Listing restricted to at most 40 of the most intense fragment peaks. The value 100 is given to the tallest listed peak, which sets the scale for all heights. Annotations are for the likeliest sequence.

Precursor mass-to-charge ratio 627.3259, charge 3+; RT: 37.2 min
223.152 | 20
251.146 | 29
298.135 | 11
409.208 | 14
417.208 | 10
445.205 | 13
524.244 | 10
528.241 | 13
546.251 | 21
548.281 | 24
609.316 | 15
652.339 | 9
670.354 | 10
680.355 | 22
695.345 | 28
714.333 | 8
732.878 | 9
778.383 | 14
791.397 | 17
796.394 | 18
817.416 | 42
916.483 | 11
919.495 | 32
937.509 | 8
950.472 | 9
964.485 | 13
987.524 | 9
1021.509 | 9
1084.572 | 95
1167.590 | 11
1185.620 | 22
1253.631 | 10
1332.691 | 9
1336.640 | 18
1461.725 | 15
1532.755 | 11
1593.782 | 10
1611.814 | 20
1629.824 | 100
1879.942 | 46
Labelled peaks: a2 (223.152), b2 (251.146), internal PAE (298.135), y3 (409.208), internal FTPA (417.208), internal PAEF (445.205), internal PAEFT (546.251), b5 (548.281), y5 (609.316), y6 (680.355), b6 (695.345), b7-H2O (778.383), b7 (796.394), y7 (817.416), y8 (916.483), b9 (964.485), y9 (987.524), y10 (1084.572), y11-H2O (1167.590), y11 (1185.620), b12-H2O (1253.631), y12 (1332.691), y13 (1461.725), y14 (1532.755), y15-H2O (1611.814), y15 (1629.824), precursor (1879.942)
Candidates:
- HLPAEFTPAVHASLDKF	0.99
Chemical formula: C88H130N22O24
Calculated monoisotopic mass: 1878.9628 Da
Mass error: -3.7 ppm
Backbone bonds with an ion: 12 of 16
Protein: Hemoglobin subunit alpha (HBA1, P69905)
Protein's organism: Homo sapiens
Measured neutral mass: 1878.956 Da
Residues the ladder does not order: H1-L2, S13-L14, D15-F17

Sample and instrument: Sampled organism(s): Homo sapiens. The sample: material: pleural effusion cells; clinical group: epithelioid malignant pleural mesothelioma; extract: HLA class I peptides (W6/32 immunoprecipitation). Measurement was carried out with no protease digestion. Acquired on Bruker Daltonics timsTOF series.